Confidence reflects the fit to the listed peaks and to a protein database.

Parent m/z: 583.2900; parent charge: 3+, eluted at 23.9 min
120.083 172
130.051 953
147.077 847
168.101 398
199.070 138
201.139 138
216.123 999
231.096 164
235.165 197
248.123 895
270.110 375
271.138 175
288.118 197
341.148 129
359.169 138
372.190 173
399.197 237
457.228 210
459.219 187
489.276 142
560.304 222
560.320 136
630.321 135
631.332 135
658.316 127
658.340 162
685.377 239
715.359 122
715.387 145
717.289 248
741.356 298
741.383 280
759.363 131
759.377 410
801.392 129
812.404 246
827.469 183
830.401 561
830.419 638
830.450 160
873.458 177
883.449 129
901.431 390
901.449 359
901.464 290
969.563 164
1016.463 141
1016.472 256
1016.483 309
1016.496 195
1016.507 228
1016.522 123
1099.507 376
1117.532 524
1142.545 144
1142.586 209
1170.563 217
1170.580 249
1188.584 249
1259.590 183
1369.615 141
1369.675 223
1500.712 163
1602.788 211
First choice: DLRSWTAADTAAQITQ 0.99
Modifications: none; Monoisotopic mass: 1746.8537 Da; Error: -3.1 ppm; Bonds covered: 10 of 15; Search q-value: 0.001; Observed mass: 1746.848 Da
Matched peaks: 147.077 [y1]; 248.123 [y2]; 489.276 [y4]; 560.304 [y5]; 631.332 [y6]; 658.340 [b5]; 759.377 [b6]; 830.419 [b7]; 901.449 [b8]; 1016.483 [b9]; 1117.532 [b10]; 1188.584 [b11]; 1259.590 [b12]; 801.392 [b15(2+)]; 130.051 [y1-NH3]; 231.096 [y2-NH3]; 715.359 [y7-NH3]; 830.401 [y8-NH3]; 901.431 [y9-NH3]; 741.356 [b6-H2O]; 812.404 [b7-H2O]; 883.449 [b8-H2O]; 1099.507 [b10-H2O]; 1170.563 [b11-H2O]; 1369.675 [b13-H2O]; 873.458 [a8]; 270.110 [ADT-H2O internal]; 271.138 [AAQ internal]; 288.118 [ADT internal]; 359.169 [WTA internal]; 372.190 [TAAQ internal]

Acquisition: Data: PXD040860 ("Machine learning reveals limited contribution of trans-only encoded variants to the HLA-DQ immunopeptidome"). Source organism: Homo sapiens. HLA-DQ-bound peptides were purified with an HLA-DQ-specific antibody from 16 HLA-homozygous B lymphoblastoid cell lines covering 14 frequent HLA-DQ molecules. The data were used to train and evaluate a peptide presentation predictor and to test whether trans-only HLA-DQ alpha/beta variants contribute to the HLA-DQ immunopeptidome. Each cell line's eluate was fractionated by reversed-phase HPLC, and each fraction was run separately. Sample details: run type: fraction series; strain: IHW09072; material: HLA-homozygous B lymphoblastoid cells; medium: RPMI with 15% fetal bovine serum and sodium pyruvate; extract: HLA-DQ-bound peptides (SPVL3 antibody affinity eluate); fraction: RP-HPLC fraction 22. No protease was added before measurement. Data acquired on TripleTOF 5600.